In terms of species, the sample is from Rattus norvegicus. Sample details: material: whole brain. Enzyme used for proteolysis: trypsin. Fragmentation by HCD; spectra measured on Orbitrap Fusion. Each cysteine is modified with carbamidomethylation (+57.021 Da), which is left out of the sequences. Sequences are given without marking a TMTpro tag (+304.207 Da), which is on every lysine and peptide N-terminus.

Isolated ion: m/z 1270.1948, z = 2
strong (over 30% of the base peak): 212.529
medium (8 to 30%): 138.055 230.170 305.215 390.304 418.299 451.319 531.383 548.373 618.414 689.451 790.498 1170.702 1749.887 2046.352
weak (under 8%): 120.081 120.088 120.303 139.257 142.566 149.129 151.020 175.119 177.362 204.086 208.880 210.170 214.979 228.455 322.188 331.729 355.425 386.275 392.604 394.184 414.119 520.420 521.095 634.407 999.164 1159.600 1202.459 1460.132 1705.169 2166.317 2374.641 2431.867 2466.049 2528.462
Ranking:
#1 LLSATPPPGQNPTSNVPLEFR | 0.90
Modified residues: only the fixed ones
Elemental formula: C108[13C]7H184N28[15N]2O34
Error: -0.6 ppm
Protein match: Neutrophilic granule protein (Predicted) (Ngp, A6I3E3)
Residues: 50-70
Organism: Rattus norvegicus
Precursor neutral mass: 2538.375 Da
Stretches of unproven order: P6-N11, P12-E19
Annotated peaks:
  120.081 immonium F
  175.119 y1+
  305.215 intact tag
  322.188 y2+
  390.304 a1+
  418.299 b1+
  531.383 b2+
  618.414 b3+
  689.451 b4+
  790.498 b5+
  1159.600 y10+
  1749.887 y16+